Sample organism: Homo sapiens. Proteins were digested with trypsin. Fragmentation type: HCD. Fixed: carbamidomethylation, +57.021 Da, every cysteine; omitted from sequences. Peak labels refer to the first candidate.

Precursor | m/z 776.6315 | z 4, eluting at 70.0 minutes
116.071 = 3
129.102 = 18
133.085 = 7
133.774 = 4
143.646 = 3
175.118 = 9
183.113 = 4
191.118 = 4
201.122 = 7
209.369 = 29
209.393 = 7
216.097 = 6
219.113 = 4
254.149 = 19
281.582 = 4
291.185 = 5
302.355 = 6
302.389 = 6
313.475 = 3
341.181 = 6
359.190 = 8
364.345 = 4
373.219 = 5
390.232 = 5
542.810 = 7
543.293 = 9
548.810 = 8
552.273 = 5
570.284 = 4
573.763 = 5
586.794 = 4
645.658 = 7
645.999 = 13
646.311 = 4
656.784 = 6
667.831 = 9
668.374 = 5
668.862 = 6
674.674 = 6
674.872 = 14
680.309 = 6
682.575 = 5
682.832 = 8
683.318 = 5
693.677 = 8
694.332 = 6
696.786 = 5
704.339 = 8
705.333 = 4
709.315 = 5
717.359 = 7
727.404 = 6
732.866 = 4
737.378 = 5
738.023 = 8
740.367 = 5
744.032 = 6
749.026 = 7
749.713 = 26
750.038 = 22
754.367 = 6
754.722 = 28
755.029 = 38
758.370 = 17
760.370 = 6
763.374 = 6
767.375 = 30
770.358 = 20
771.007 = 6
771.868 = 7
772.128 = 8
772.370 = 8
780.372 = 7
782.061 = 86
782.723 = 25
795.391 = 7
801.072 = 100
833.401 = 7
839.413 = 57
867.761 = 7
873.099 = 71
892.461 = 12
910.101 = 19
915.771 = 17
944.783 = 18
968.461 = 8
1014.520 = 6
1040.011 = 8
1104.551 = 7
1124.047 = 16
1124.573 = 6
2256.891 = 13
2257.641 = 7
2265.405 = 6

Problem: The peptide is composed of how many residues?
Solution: 29 amino acid residues.

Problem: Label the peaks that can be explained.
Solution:
m/z 175.118: y1
m/z 183.113: internal SL-H2O
m/z 201.122: internal SL
m/z 216.097: internal SQ
m/z 254.149: b3-H2O
m/z 291.185: y4²⁺
m/z 341.181: b4-H2O
m/z 359.190: b4
m/z 570.284: b6-H2O
m/z 645.658: y16³⁺
m/z 668.374: y10²⁺
m/z 674.674: y17³⁺
m/z 693.677: y18³⁺
m/z 717.359: y19³⁺
m/z 749.713: y20³⁺
m/z 772.128: precursor-H2O⁴⁺
m/z 772.370: precursor-NH3⁴⁺
m/z 782.061: y21³⁺
m/z 801.072: y22³⁺
m/z 839.413: y23³⁺
m/z 873.099: y24³⁺
m/z 915.771: y25³⁺
m/z 944.783: y26³⁺
m/z 1040.011: y18²⁺
m/z 1124.047: y20²⁺

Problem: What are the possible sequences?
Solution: {"ASLSQTDGPPAGSPGQDSDLRQELDRLHR": 0.99}

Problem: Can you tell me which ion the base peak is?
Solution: m/z 801.072 is identified as y22³⁺, representing the last 22 residues (GPPAGSPGQDSDLRQELDRLHR), charge 3+.

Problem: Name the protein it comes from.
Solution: Serine/threonine-protein kinase MRCK gamma (CDC42BPG, Q6DT37), residues 468 to 496.